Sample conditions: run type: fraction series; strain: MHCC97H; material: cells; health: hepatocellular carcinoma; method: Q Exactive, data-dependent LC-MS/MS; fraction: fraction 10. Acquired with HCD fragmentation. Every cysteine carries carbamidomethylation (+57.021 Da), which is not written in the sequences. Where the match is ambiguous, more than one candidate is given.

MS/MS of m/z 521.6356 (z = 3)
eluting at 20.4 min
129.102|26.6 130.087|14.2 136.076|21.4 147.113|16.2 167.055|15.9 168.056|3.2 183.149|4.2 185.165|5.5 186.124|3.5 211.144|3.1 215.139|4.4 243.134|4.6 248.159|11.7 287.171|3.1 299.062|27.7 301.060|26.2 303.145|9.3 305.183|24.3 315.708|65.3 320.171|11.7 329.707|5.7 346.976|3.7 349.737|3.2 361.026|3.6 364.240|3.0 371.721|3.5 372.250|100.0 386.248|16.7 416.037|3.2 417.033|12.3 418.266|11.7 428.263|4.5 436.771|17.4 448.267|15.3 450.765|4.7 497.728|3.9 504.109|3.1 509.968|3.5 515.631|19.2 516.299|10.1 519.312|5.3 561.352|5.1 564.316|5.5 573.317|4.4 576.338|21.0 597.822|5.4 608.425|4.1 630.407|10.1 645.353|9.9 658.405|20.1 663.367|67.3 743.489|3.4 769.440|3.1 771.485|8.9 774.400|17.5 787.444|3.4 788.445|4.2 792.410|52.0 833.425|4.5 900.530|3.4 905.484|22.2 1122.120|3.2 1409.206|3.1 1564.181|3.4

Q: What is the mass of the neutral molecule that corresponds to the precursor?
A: 1561.885 Da = 3 × (m/z − 1.00728).

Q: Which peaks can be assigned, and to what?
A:
y1 +K	147.113
y2 +T	248.159
y3 +G	305.183
y4 +L	418.266
y5 +T	519.312
y6 +G	576.338
y7 +S	663.367
y8 +E	792.410
y9 +L	905.484
b2 +YR	320.171
b3 +K	448.267
b5 +PL	658.405
b5 2+	329.707
b6 +L	771.485
b6 2+	386.248
b7 +E	900.530
b7 2+	450.765
b10 2+ +SGT	573.317
y1-H2O	129.102
y1-NH3	130.087
y3-H2O	287.171
y7-H2O	645.353
y8-H2O	774.400
b2-NH3	303.145
b10-H2O 2+	564.316
a5	630.407
a6	743.489
parent-H2O 3+	515.631
internal PL-CO	183.149
internal PL	211.144
internal TL	215.139
internal LE	243.134
imm. Y	136.076

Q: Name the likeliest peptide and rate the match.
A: YRKPLLESGTLGTK
Conf.: very strong

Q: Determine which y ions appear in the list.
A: y1, y2, y3, y4, y5, y6, y7, y8 and y9.

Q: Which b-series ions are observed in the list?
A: b2, b3, b5, b6, b7 and b10.